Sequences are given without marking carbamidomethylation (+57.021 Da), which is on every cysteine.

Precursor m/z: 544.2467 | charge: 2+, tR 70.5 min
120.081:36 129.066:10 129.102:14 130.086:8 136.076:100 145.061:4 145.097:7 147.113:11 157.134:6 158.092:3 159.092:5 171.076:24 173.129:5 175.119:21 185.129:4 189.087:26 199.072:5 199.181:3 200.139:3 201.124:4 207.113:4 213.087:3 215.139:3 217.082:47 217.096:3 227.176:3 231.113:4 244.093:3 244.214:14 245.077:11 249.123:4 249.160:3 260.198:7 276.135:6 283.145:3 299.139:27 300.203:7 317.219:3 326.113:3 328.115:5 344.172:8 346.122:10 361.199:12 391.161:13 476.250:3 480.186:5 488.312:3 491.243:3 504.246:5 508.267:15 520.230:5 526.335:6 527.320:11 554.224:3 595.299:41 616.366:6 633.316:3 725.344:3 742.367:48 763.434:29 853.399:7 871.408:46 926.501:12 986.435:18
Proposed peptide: TDEFSFWR
Match confidence: secure, 99%
Modifications: none
Molecular formula: C51H66N12O15
Monoisotopic mass: 1086.4771 Da
Precursor error: +1.6 ppm
Share of listed intensity explained: 48%
Backbone bonds with an ion: 7 of 7
Protein: UDENN domain-containing protein (EHI_120870, C4M7Q3)
Species: Entamoeba histolytica
Fragment matches:
175.119,y1
361.199,y2
508.267,y3
595.299,y4
742.367,y5
871.408,y6
986.435,y7
217.082,b2
346.122,b3
158.092,y1-NH3
344.172,y2-NH3
491.243,y3-NH3
725.344,y5-NH3
853.399,y6-H2O
199.072,b2-H2O
328.115,b3-H2O
189.087,a2
245.077,internal DE
120.081,immonium F
159.092,immonium W

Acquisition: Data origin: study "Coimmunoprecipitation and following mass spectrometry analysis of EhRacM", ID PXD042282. The specimen is from Entamoeba histolytica HM-1:IMSS. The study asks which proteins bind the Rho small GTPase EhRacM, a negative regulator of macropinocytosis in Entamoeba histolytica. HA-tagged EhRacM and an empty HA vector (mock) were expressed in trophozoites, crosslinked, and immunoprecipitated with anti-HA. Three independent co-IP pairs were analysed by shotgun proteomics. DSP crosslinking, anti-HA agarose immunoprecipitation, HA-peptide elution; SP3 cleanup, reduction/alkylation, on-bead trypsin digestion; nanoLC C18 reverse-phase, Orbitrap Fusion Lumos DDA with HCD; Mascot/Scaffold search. Experimental condition: strain: HM-1:IMSS; material: trophozoites; genotype: HA-EhRacM overexpression; treatment: DSP crosslinking; medium: BIS medium; extract: anti-HA co-immunoprecipitation eluate. The digest was prepared with trypsin. The mass spectrometer was Orbitrap Fusion Lumos.